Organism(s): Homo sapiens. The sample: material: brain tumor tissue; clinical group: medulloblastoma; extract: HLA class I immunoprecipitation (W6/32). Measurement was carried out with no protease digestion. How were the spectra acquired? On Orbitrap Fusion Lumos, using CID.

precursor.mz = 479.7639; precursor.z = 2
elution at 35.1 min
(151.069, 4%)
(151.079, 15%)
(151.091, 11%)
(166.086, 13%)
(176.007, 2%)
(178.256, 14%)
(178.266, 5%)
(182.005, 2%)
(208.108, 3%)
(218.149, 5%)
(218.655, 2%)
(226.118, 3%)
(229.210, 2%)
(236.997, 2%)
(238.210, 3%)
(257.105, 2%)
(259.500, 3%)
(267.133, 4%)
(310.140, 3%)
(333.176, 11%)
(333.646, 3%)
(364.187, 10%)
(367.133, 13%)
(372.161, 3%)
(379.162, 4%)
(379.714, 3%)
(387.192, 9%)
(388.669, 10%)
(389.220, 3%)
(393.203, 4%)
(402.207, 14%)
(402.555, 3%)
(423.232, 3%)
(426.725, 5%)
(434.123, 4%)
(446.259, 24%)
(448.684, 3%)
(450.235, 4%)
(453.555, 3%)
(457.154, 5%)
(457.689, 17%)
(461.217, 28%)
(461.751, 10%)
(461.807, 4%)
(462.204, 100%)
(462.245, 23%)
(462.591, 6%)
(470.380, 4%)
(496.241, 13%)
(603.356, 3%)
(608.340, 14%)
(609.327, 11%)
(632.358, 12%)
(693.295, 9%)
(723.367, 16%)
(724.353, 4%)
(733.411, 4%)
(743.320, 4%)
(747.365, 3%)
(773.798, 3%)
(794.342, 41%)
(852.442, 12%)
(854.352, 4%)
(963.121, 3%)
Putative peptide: QPTSVLDKA (0.99)
Share of listed intensity explained: 24%
Bonds covered: 5 of 8
Source protein: Protein DEPP1 (DEPP1, Q9NTK1)
Protein positions: 49-57
Species: Homo sapiens
Neutral mass: 957.513 Da
Order not shown by the fragments: Q1-P2, S4-V5, K8-A9
Annotation: 218.149 -> y2 +KA, 333.176 -> y3 +D, 446.259 -> y4 +L, 632.358 -> y6 +SV, 733.411 -> y7 +T, 226.118 -> b2 +QP, 208.108 -> b2-H2O, 310.140 -> b3-NH3, 496.241 -> b5-NH3, 608.340 -> b6-H2O, 609.327 -> b6-NH3, 723.367 -> b7-H2O, 724.353 -> b7-NH3, 852.442 -> b8-NH3, 426.725 -> b8-NH3^2+